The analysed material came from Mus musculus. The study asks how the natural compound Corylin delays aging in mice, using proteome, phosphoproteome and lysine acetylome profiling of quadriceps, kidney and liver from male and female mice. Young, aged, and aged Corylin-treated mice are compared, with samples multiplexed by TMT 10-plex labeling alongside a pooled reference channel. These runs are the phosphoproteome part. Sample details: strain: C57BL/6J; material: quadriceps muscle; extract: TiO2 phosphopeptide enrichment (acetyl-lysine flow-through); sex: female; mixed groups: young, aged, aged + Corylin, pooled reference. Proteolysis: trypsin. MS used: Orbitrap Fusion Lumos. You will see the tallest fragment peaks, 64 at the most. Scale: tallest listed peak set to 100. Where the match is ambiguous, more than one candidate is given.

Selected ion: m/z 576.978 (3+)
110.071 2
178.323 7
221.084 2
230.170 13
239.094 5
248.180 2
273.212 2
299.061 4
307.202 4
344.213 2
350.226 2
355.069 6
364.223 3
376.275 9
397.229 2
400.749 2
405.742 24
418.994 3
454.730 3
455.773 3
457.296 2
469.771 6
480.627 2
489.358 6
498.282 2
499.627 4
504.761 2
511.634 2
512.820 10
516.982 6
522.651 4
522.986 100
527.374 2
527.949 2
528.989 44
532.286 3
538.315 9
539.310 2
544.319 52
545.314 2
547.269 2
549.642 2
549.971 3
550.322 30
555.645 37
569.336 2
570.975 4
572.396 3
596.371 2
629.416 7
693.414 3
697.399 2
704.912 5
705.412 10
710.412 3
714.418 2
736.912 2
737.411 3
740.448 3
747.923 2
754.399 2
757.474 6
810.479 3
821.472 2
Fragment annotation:
376.275	y_1
489.358	y_2
693.414	y_4
821.472	y_5
344.213	b_1
457.296	b_2
307.202	b_3^2
364.223	b_4^2
454.730	b_5^2
547.269	b_7^2
572.396	y_3-CH4SO
629.416	y_4-CH4SO
757.474	y_5-CH4SO
596.371	b_3-NH3
710.412	b_4-NH3
810.479	b_5-H3PO4
405.742	b_5-H3PO4^2
469.771	b_6-H3PO4^2
498.282	b_7-H3PO4^2
544.319	precursor-H3PO4^3
555.645	precursor-CH4SO^3
570.975	precursor-H2O^3
230.170	intact tag
Possible peptides:
1) [+229.1629]-NLRNT[+79.9663]QGM[+15.9949]LK[+229.1629] - 0.99
Molecular formula: C64[13C]8H128N19[15N]2O23PS; Calculated mass: 1727.9159 Da; Matched intensity: 39%; Bonds covered: 9 of 9; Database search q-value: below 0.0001; Protein match: Myosin-4 (Myh4, Q5SX39); Position in protein: 1646-1655; Precursor neutral mass: 1727.912 Da; Stretches of unproven order: none